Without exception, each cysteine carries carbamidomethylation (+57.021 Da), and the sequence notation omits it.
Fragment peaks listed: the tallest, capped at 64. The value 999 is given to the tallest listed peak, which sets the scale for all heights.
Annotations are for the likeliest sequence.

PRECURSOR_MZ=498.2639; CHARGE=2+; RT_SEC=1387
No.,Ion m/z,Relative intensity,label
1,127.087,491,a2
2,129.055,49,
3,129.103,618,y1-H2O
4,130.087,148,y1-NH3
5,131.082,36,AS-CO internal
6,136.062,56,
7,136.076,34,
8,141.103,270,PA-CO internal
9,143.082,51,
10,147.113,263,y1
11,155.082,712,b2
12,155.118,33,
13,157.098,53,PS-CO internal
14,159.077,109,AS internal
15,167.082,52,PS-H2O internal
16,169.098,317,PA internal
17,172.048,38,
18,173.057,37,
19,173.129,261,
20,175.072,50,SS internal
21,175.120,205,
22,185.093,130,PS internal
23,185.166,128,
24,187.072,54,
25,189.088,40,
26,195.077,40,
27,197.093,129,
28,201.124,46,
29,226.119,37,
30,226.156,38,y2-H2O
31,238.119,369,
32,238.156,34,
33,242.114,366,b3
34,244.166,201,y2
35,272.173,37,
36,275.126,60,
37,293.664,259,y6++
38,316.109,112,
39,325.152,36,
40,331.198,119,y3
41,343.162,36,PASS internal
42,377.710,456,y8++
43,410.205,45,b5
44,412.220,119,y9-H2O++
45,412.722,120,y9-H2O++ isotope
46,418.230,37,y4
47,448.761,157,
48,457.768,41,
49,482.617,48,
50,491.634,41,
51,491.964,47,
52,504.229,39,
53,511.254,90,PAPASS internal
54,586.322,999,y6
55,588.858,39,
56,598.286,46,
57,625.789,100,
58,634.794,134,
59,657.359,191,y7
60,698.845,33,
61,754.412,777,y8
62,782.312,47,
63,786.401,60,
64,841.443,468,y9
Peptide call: GPSPAPASSPK
Estimated confidence: 99%
Modified residues: none | Chemical formula: C43H70N12O15 | Explained intensity: 74% | Bonds covered: 8 of 10 | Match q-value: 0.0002 | Species: Homo sapiens | Neutral mass: 994.513 Da | Residues whose order the peaks leave open: G1-P2, P6-A7

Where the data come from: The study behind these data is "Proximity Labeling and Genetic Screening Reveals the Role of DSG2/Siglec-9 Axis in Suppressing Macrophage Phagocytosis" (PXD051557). Sample source (organism): Homo sapiens. Digest: trypsin. The peptide ions were fragmented by HCD; the mass spectrometer was Q Exactive.